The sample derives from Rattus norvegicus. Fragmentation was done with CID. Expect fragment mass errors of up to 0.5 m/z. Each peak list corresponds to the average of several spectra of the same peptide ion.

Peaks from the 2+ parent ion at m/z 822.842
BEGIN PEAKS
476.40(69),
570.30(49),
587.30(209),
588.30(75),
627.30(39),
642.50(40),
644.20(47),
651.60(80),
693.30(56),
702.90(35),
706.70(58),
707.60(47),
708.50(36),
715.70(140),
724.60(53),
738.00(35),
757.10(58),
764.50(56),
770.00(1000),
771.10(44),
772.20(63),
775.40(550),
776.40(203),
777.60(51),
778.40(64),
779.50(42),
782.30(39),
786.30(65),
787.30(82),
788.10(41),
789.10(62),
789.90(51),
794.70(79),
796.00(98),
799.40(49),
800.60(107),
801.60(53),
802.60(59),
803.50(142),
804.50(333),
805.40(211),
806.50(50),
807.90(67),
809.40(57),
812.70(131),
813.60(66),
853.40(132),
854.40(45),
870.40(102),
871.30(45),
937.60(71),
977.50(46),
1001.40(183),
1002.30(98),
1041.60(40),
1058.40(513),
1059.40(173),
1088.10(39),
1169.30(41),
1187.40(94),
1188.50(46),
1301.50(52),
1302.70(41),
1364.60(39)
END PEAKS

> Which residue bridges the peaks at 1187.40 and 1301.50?
The gap equals 114.10 and corresponds to asparagine (N), which has a residue mass of 114.04.

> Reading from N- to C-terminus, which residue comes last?
It is arginine (R).

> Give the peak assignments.
y6 = 775.40; y9 = 1058.40; b5 = 587.30; y6+i = 776.40; y8 = 1001.40; y9+i = 1059.40; y12²⁺ = 715.70; b8-NH3 = 853.40; b8 = 870.40; y8+i = 1002.30; y10 = 1187.40; b5+i = 588.30; y3 = 476.40; y11 = 1301.50; b5-NH3 = 570.30; b6 = 644.20; y10+i = 1188.50; b8+i = 871.30; b8-NH3+i = 854.40; y11+i = 1302.70; b6-NH3 = 627.30

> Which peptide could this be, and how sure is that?
DVENEGPEPSDWDR, very high

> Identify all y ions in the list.
y3, y6, y8, y9, y10, y11 and y12.